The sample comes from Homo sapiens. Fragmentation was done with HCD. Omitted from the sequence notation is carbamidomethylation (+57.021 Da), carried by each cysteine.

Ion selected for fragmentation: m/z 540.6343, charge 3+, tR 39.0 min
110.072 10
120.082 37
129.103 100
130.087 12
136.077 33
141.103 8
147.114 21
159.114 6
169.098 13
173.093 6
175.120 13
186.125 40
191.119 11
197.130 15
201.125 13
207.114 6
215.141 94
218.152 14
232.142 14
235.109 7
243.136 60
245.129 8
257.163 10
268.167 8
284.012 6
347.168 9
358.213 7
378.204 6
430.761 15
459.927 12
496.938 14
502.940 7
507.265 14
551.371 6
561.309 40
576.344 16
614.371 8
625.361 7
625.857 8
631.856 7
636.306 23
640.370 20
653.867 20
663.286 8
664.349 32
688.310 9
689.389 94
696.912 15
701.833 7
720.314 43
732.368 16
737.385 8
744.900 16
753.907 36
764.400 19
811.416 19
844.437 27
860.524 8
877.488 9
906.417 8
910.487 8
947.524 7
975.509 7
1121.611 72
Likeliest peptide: LEAGKPFIKEASMAK
Match probability: 99%
PTMs: none; Elemental formula: C73H122N18O21S; Calculated mass: 1618.8753 Da; Backbone bonds with an ion: 11 of 14; Measured neutral mass: 1618.881 Da; Stretches of unproven order: P6-F7, A11-M13
Explained peaks: 120.082 [imm(F)], 129.103 [y1-H2O], 130.087 [y1-NH3], 147.114 [y1], 186.125 [internal GK], 201.125 [y2-NH3], 215.141 [a2], 218.152 [y2], 243.136 [b2], 245.129 [y5-H2O++], 257.163 [internal AGK], 358.213 [internal PFI], 459.927 [y13+++], 502.940 [y14+++], 507.265 [y5], 561.309 [y10++], 625.361 [y11++], 636.306 [y6], 653.867 [y12++], 689.389 [y13++], 744.900 [y14-H2O++], 753.907 [y14++], 764.400 [y7], 877.488 [y8], 1121.611 [y10]